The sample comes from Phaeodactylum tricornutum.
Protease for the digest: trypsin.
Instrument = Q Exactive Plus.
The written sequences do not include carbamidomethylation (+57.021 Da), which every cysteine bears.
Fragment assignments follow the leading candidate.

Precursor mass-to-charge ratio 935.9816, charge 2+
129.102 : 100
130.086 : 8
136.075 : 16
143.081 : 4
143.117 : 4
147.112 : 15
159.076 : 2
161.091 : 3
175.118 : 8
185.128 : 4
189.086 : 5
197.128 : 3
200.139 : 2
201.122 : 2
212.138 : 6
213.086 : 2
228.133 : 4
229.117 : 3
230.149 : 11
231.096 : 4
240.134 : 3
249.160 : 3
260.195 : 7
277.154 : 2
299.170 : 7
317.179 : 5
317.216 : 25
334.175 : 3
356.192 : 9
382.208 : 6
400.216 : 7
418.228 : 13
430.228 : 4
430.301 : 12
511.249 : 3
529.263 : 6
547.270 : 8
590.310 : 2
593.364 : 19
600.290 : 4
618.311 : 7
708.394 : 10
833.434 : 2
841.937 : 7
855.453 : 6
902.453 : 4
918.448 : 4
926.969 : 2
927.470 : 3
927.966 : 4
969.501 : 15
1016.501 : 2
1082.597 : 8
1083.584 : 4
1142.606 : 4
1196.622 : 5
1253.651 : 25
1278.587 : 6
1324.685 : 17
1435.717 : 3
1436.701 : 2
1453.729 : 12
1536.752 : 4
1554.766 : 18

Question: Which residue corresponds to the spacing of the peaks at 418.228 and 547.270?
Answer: The residue matching the gap of 129.042 is glutamate (E), residue mass 129.043.

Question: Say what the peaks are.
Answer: y1 = 147.112, y2 = 260.195, y3 = 317.216, y4 = 430.301, y5 = 593.364, y6 = 708.394, y7 = 855.453, y8 = 969.501, y10 = 1196.622, y11 = 1253.651, y12 = 1324.685, y13 = 1453.729, y15^2 = 841.937, b2 = 189.086, b3 = 317.179, b4 = 418.228, b5 = 547.270, b6 = 618.311, b9 = 902.453, b10 = 1016.501, b12 = 1278.587, y1-H2O = 129.102, y1-NH3 = 130.086, y10-NH3^2 = 590.310, y13-H2O = 1435.717, y13-NH3 = 1436.701, y15-NH3^2 = 833.434, b3-H2O = 299.170, b4-H2O = 400.216, b5-H2O = 529.263, b6-H2O = 600.290, a2 = 161.091, precursor-H2O^2 = 926.969, precursor-NH3^2 = 927.470, internal-NL-CO = 200.139, internal-TK-H2O = 212.138, internal-TE-H2O = 213.086, internal-NL = 228.133, internal-TK = 230.149, internal-TE = 231.096, internal-YL-CO = 249.160, internal-YL = 277.154, internal-YLG = 334.175, internal-AGNL = 356.192, internal-KTEA = 430.228, immonium Y = 136.075, precursor-NH3^2 isotope = 927.966

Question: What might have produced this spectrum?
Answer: STKTEAGNLNFDYLGLK
Confidence: 99%

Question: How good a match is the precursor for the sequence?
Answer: Error in ppm: +0.8 (calculated m/z 935.9809).

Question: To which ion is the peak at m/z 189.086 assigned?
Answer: The peak at m/z 189.086 is the ion b2, which here means the first 2 residues (ST), charge 1+.

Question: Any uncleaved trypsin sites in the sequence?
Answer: It contains 1, located after K3.